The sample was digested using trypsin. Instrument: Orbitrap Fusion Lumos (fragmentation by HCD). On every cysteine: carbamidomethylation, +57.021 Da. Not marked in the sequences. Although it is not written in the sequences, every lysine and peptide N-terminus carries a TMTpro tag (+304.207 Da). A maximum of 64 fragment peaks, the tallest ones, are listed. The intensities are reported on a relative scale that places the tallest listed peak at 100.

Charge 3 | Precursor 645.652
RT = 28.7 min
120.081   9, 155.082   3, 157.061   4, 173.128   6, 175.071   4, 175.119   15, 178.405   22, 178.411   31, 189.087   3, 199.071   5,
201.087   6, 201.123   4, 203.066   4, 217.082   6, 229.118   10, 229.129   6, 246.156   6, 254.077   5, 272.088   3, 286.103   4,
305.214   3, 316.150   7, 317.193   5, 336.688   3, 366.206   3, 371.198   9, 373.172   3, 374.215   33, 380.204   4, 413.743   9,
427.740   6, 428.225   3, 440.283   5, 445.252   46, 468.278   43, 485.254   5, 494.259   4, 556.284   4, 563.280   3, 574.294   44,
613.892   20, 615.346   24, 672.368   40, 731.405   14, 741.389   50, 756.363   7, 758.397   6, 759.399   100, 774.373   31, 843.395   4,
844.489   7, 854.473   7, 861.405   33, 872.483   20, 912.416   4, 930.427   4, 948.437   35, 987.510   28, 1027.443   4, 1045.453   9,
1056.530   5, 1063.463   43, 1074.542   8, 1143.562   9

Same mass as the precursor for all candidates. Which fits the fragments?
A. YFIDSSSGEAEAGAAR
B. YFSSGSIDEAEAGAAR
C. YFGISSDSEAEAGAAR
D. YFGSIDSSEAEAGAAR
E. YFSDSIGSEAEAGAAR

Choice D (YFGSIDSSEAEAGAAR).

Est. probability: 99%
Labelled peaks: 120.081 [immonium F], 157.061 [internal-SS-H2O], 173.128 [internal-SI-CO], 175.071 [internal-SS], 175.119 [y1], 189.087 [internal-SE-CO], 199.071 [internal-SE-H2O], 201.087 [internal-EA], 201.123 [internal-SI], 203.066 [internal-DS], 217.082 [internal-SE], 229.118 [internal-ID], 229.129 [y2-NH3], 246.156 [y2], 305.214 [cleaved tag], 316.150 [internal-SID], 317.193 [y3], 373.172 [internal-GSID], 374.215 [y4], 428.225 [y5-NH3], 440.283 [a1], 445.252 [y5], 468.278 [b1], 556.284 [y6-H2O], 574.294 [y6], 615.346 [b2], 672.368 [b3], 731.405 [a4], 741.389 [b4-H2O], 756.363 [y8-H2O], 759.399 [b4], 774.373 [y8], 843.395 [y9-H2O], 844.489 [a5], 854.473 [b5-H2O], 861.405 [y9], 872.483 [b5], 930.427 [y10-H2O], 948.437 [y10], 987.510 [b6], 1045.453 [y11-H2O], 1056.530 [b7-H2O], 1063.463 [y11], 1074.542 [b7], 1143.562 [b8-H2O]